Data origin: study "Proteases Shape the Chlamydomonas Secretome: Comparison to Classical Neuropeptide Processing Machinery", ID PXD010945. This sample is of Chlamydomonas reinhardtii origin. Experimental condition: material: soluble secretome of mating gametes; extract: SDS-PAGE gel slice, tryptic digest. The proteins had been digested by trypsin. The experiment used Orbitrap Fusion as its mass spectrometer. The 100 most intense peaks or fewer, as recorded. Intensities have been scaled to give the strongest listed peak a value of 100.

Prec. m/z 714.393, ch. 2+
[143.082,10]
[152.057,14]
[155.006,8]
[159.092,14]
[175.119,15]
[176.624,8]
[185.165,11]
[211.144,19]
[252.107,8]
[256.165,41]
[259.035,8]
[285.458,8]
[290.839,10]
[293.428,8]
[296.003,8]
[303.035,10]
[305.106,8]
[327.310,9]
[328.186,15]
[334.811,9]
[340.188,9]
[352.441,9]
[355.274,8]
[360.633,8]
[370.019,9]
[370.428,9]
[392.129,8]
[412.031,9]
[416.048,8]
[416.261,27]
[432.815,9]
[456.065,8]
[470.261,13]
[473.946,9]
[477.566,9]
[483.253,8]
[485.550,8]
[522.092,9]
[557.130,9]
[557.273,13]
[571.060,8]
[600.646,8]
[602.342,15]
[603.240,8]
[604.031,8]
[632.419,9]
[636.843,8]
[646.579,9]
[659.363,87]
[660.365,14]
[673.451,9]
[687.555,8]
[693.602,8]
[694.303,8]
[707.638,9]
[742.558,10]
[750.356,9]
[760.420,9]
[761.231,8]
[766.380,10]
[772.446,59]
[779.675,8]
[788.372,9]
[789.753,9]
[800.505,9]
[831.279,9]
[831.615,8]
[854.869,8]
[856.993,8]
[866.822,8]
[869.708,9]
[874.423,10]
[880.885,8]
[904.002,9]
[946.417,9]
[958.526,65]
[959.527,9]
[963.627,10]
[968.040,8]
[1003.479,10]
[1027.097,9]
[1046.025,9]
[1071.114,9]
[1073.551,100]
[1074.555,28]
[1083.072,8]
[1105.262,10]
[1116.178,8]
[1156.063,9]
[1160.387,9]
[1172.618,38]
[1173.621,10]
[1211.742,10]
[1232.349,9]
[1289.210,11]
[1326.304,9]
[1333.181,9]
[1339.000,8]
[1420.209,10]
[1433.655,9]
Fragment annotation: 175.119: y(1), 416.261: y(3), 602.342: y(4), 659.363: y(5), 772.446: y(6), 958.526: y(7), 1073.551: y(8), 1172.618: y(9), 143.082: b(2), 256.165: b(3), 470.261: b(5), 328.186: int LVD, 159.092: Imm-W, 660.365: y(5) isotope, 959.527: y(7) isotope, 1074.555: y(8) isotope, 1173.621: y(9) isotope
Candidate sequences:
1. AALVDWLGWLQR - near certain, 99%
Modified residues: none
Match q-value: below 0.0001
Protein's organism: Chlamydomonas reinhardtii
Residues whose order the peaks leave open: L10-Q11